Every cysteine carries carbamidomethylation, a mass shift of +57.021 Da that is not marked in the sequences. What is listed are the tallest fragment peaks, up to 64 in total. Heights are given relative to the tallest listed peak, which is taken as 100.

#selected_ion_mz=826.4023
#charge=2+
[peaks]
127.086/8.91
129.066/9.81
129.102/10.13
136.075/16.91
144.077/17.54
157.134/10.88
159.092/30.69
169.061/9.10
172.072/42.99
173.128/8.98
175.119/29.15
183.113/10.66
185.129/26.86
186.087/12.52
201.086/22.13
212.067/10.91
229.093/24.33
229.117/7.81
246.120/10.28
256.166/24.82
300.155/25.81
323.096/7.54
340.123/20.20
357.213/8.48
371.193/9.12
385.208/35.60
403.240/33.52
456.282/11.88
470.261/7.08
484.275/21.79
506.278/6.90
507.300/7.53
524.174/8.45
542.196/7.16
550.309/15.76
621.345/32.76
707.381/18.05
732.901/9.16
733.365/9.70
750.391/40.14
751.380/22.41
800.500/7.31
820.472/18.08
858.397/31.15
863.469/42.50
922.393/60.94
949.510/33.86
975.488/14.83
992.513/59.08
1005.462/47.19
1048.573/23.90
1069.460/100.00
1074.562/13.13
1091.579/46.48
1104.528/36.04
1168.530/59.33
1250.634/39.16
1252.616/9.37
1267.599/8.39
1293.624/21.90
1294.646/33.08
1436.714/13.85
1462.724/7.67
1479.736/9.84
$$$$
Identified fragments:
1069.460 → y(9)
922.393 → y(8)
1168.530 → y(10)
1005.462 → y(9)-CH4SO
1104.528 → y(10)-CH4SO
385.208 → b(4)
858.397 → y(8)-CH4SO
175.119 → y(1)
185.129 → b(2)
300.155 → int. AEV
256.166 → b(3)
484.275 → b(5)
456.282 → a(5)
157.134 → a(2)
357.213 → a(4)
1267.599 → y(11)
506.278 → y(4)
Candidate: ALAEVVFGDEDAM(+15.99)IR (confidence 99%)
Modified residues: oxidation on M13
Formula: C71H114N18O25S
Calculated mass: 1650.7923 Da
Mass error: -1.4 ppm
Matched intensity: 38%
Bond coverage: 8 of 14
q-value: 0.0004
Order taken from the database: A1-L2, G8-D11, A12-I14

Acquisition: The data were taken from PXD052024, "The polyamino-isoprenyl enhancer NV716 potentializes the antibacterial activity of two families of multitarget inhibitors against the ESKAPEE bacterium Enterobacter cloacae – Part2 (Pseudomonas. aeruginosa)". Sample organism: Pseudomonas aeruginosa BWHPSA046. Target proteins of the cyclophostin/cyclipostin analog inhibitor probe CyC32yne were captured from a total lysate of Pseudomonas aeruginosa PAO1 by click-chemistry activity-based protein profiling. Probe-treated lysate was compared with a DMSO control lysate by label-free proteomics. Recorded for this sample: strain: PAO1; material: total cell lysate; extract: streptavidin enrichment of desthiobiotin-clicked proteins. Digested with trypsin. Run on Q Exactive Plus. Fragments with a clear isotope pattern were recalculated as singly charged ions.